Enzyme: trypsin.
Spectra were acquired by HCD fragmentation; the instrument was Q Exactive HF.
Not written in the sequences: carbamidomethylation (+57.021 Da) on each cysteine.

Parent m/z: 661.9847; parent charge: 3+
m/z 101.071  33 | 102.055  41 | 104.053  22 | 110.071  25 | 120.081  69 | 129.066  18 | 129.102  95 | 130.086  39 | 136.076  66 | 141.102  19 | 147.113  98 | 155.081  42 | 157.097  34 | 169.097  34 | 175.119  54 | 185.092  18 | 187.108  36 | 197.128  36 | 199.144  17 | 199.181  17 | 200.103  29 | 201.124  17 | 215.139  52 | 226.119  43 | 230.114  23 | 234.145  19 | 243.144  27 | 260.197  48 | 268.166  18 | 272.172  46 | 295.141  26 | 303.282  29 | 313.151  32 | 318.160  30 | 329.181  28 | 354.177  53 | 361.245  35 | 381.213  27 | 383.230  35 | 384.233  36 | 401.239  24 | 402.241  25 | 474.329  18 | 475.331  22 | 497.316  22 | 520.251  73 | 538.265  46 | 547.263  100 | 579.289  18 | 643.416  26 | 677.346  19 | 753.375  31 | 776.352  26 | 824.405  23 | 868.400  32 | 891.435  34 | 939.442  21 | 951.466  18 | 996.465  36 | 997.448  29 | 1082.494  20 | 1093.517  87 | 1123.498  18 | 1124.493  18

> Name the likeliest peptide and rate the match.
  PGGTPGAPAGQPGADGESVFSK | confident, 99%

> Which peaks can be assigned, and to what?
101.071 → immonium Q
102.055 → immonium E
120.081 → immonium F
129.102 → y1-H2O
130.086 → y1-NH3
147.113 → y1
155.081 → b2
226.119 → internal-PGA
234.145 → y2
295.141 → b4-H2O
313.151 → b4
354.177 → internal-PAGQ
381.213 → y3
520.251 → b7-H2O
538.265 → b7
547.263 → y11^2
753.375 → y7
868.400 → y8
891.435 → b11
939.442 → y9
996.465 → y10
1093.517 → y11

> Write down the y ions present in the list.
y1, y2, y3, y7, y8, y9, y10 and y11.

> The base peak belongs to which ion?
For m/z 547.263, the assignment is y11^2: the last 11 residues (PGADGESVFSK), charge 2+.

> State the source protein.
Protein bassoon (BSN, Q9UPA5), residues 3877 to 3898.

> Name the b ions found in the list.
b2, b4, b7 and b11.